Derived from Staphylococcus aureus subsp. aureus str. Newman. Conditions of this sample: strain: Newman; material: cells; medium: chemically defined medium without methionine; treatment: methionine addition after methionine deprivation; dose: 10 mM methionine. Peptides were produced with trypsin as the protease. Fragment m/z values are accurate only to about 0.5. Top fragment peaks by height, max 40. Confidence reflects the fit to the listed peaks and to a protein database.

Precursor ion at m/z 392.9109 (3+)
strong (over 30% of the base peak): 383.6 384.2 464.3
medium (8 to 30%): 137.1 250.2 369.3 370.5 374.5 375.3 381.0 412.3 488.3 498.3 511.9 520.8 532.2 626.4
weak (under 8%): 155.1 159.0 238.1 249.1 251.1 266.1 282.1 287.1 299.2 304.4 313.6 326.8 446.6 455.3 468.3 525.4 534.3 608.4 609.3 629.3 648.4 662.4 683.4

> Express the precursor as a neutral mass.
1175.711 Da = 3 × (m/z − 1.00728).

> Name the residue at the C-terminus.
Lysine [K].

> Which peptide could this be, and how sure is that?
1. LK[+8.0142]HQHIIGSK[+8.0142] 0.99

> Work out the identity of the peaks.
{"y1": 155.1, "y3": 299.2, "y4": 412.3, "y5": 525.4, "y6": 662.4, "y8^2": 464.3, "y9^2": 532.2, "b2": 250.2, "b5^2": 326.8, "b6^2": 383.6, "b8^2": 468.3, "b9^2": 511.9, "y1-18": 137.1, "y3-17": 282.1, "b3-18": 369.3, "b4-17": 498.3, "b6-18^2": 374.5}

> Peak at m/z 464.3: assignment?
You are looking at y8^2 at m/z 464.3, which corresponds to the last 8 residues (HQHIIGSK), charge 2+.

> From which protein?
Probable cytosol aminopeptidase (ampA, A0A0H3K700), residues 44 to 53.